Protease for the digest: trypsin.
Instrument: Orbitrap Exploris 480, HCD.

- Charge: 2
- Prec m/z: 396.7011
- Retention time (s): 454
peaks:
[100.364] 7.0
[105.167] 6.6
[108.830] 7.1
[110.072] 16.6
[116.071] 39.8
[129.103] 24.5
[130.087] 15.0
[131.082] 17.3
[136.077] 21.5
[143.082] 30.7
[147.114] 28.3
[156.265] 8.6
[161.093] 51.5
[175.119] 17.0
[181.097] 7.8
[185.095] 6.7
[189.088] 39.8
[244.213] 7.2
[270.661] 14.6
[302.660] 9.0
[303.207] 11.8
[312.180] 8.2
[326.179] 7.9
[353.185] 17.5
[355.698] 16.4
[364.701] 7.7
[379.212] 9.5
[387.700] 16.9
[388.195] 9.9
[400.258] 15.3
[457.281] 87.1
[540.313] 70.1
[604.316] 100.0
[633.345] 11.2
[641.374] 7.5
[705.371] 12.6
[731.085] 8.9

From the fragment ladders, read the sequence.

At charge 2+, a precursor m/z of 396.7011 gives a neutral mass of 791.388 Da.

y-ion ladder, read starting at the C-terminus, from H2O plus a proton (19.018):
y1 147.114: +128.096 = K
y? 303.207: +156.093 = a gap that could be R, or G + V
y? 400.258: +97.051 = P
y? 457.281: +57.023 = G
y? 604.316: +147.035 = M(+15.99)
y? 705.371: +101.055 = T
Step from the last y ion to MH+: 87.02 = S

Partial sequence: STM[+15.9949]GP[156.093]K.

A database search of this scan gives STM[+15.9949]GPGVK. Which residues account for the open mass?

156.093: GV, 156.090 by calculation
The whole peptide comes to 791.385 Da, against 791.388 measured.

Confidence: 99%
Marked peaks: 129.103 y1-H2O, 130.087 y1-NH3, 147.114 y1, 161.093 a2, 189.088 b2, 270.661 y6-CH4SO^2, 302.660 y6^2, 303.207 y3, 353.185 y7^2, 364.701 p-CH4SO^2, 387.700 p-H2O^2, 388.195 p-NH3^2, 400.258 y4, 457.281 y5, 604.316 y6, 705.371 y7